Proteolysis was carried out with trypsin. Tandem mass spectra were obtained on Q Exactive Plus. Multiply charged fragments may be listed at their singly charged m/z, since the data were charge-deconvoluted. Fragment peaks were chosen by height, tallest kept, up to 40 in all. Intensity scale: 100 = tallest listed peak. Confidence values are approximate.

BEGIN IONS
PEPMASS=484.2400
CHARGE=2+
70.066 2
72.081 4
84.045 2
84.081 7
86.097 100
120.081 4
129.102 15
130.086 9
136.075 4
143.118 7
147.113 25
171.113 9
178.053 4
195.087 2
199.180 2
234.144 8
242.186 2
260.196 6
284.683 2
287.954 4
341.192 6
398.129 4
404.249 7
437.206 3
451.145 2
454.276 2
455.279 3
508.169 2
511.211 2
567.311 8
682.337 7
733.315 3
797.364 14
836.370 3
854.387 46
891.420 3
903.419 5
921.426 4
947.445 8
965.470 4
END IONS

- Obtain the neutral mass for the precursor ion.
  966.465 Da, i.e. (m/z − 1.00728) × 2.

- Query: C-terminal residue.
  It is lysine (K).

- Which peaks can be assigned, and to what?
  - y1, 147.113
- y2, 234.144
- y4, 404.249
- y5, 567.311
- y6, 682.337
- y7, 797.364
- y8, 854.387
- b2, 171.113
- y1-H2O, 129.102
- y1-NH3, 130.086
- y8-H2O, 836.370
- a2, 143.118
- internal GDDY, 451.145
- imm(K-NH3), 84.081
- imm(L/I), 86.097
- imm(Y), 136.075

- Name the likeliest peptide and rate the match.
  LGDDYGLSK
Certainty: very strong, 99%

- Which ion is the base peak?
  The ion imm(L/I) accounts for m/z 86.097: the immonium ion of leucine or isoleucine.

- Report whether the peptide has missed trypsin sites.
  Zero.